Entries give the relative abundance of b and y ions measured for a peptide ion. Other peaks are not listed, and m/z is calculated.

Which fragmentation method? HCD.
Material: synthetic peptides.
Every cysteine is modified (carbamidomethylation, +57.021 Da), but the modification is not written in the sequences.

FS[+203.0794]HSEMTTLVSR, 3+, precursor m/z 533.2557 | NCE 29
175.119:5% = y1
262.151:6% = y2
361.219:8% = y3
474.303:5% = y4
575.351:9% = y5
580.790:100% = y10++
676.399:15% = y6
807.439:16% = y7
936.482:23% = y8
1023.514:52% = y9
1160.573:4% = y10

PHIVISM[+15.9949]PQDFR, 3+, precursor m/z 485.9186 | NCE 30
175.119:6% = y1
235.119:31% = b2
322.187:40% = y2
324.197:1% = b6++
331.666:29% = y5++
348.203:11% = b3
437.214:13% = y3
447.271:25% = b4
560.355:13% = b5
565.273:10% = y4
647.388:12% = b6
662.326:100% = y5
794.423:5% = b7
896.393:2% = y7

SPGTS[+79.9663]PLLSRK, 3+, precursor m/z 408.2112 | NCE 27
147.113:9% = y1
185.092:19% = b2
195.627:1% = y3++
242.114:1% = b3
252.169:12% = y4++
303.214:2% = y2
343.161:3% = b4
357.237:38% = y6++
390.246:48% = y3
440.736:3% = y7++
491.260:22% = y8++
503.330:100% = y4
510.160:4% = b5
519.771:22% = y9++
568.297:14% = y10++
607.212:4% = b6
616.414:11% = y5
713.467:23% = y6
720.296:3% = b7

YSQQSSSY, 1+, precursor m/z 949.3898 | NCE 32
182.081:25% = y1
251.103:98% = b2
269.113:48% = y2
379.161:73% = b3
507.220:100% = b4
594.252:36% = b5
681.284:62% = b6

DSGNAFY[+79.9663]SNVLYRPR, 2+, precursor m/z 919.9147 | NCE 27
175.119:2% = y1
203.066:1% = b2
272.172:20% = y2
374.131:3% = b4
428.273:11% = y3
445.168:12% = b5
502.785:5% = y8++
591.336:12% = y4
592.236:6% = b6
624.300:5% = y9++
697.834:13% = y10++
704.420:34% = y5
733.353:14% = y11++
790.375:9% = y12++
803.489:4% = y6
818.885:24% = y13++
835.266:6% = b7
862.401:100% = y14++
917.532:5% = y7
922.298:2% = b8
1004.564:11% = y8
1036.341:2% = b9
1135.409:12% = b10
1247.593:16% = y9
1394.662:8% = y10
1411.557:2% = b12
1465.699:2% = y11
1567.658:5% = b13

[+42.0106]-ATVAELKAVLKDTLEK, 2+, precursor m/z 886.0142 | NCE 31
147.113:8% = y1
215.103:33% = b2
276.155:19% = y2
314.171:92% = b3
385.208:100% = b4
389.239:11% = y3
490.287:36% = y4
514.251:72% = b5
572.850:6% = y10++
605.314:23% = y5
627.335:18% = b6
629.392:12% = y11++
641.374:3% = b12++
691.898:4% = b13++
693.914:7% = y12++
729.432:17% = y13++
733.409:23% = y6
748.440:2% = b14++
778.967:11% = y14++
812.961:10% = b15++
826.467:23% = b8
829.490:12% = y15++
846.493:30% = y7
925.535:21% = b9
945.562:23% = y8
1016.599:53% = y9
1038.619:7% = b10
1144.694:39% = y10
1166.714:3% = b11
1257.778:18% = y11
1281.741:10% = b12
1382.789:1% = b13
1386.820:12% = y12
1457.857:11% = y13
1495.873:3% = b14

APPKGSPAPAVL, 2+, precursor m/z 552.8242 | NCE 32
132.102:5% = y1
169.097:39% = b2
231.170:22% = y2
266.150:1% = b3
318.179:2% = b7++
353.698:9% = b8++
394.245:2% = b4
399.260:20% = y4
402.224:61% = b9++
437.743:42% = b10++
487.277:5% = b11++
517.306:3% = y11++
538.298:13% = b6
567.350:2% = y6
635.351:14% = b7
706.388:100% = b8
803.441:9% = b9
874.478:84% = b10
936.551:21% = y10
973.547:8% = b11

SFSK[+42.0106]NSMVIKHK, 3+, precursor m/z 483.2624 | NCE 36
147.113:29% = y1
235.108:31% = b2
284.172:100% = y2
303.648:2% = b5++
312.713:1% = y5++
347.164:2% = b6++
378.233:1% = y6++
412.267:38% = y3
478.771:5% = y8++
525.351:42% = y4
563.824:10% = y9++
606.288:5% = b5
607.340:20% = y10++
624.419:29% = y5
693.320:3% = b6
755.460:14% = y6
842.492:21% = y7
956.535:42% = y8

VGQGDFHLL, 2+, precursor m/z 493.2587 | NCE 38
132.102:14% = y1
157.097:57% = b2
245.186:22% = y2
322.674:2% = y5++
342.177:1% = b4
351.184:1% = y6++
382.245:100% = y3
529.313:41% = y4
604.273:1% = b6
644.340:11% = y5
701.362:35% = y6
741.331:4% = b7
829.420:2% = y7
886.442:40% = y8

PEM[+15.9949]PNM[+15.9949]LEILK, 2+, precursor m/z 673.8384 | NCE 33
147.113:39% = y1
227.103:100% = b2
260.197:37% = y2
373.281:16% = y3
374.138:91% = b3
487.273:20% = y8++
502.324:11% = y4
560.791:18% = y9++
585.234:5% = b5
615.408:6% = y5
625.312:1% = y10++
732.269:9% = b6
762.443:4% = y6
845.353:6% = b7
876.486:7% = y7
973.539:76% = y8
1087.480:11% = b9
1120.574:14% = y9
1200.564:2% = b10
1249.617:4% = y10

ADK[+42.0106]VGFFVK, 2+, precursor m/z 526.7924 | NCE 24
147.113:15% = y1
187.071:11% = b2
246.181:8% = y2
357.177:76% = b3
393.250:9% = y3
433.760:47% = y7++
456.245:16% = b4
491.274:19% = y8++
513.267:1% = b5
540.318:7% = y4
597.340:100% = y5
660.335:3% = b6
696.408:70% = y6
807.404:4% = b7
866.513:21% = y7
906.472:5% = b8
981.540:4% = y8

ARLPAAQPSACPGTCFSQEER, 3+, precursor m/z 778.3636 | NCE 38
175.119:28% = y1
228.146:12% = b2
290.682:12% = b6++
304.162:28% = y2
341.230:10% = b3
354.711:9% = b7++
403.238:2% = b8++
433.204:8% = y3
438.282:1% = b4
509.319:29% = b5
561.263:8% = y4
580.357:40% = b6
605.761:15% = y10++
648.295:29% = y5
708.415:100% = b7
795.363:29% = y6
892.500:10% = b9
955.394:26% = y7
963.537:19% = b10
1056.442:14% = y8
1113.463:27% = y9
1123.568:8% = b11
1210.516:86% = y10
1370.546:9% = y11
1441.583:4% = y12
1528.615:3% = y13
1625.668:4% = y14

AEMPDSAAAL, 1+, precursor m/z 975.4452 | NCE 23
201.087:2% = b2
332.127:5% = b3
429.180:1% = b4
432.245:3% = y5
544.207:5% = b5
631.239:15% = b6
644.325:99% = y7
702.276:57% = b7
773.313:91% = b8
775.365:32% = y8
844.351:100% = b9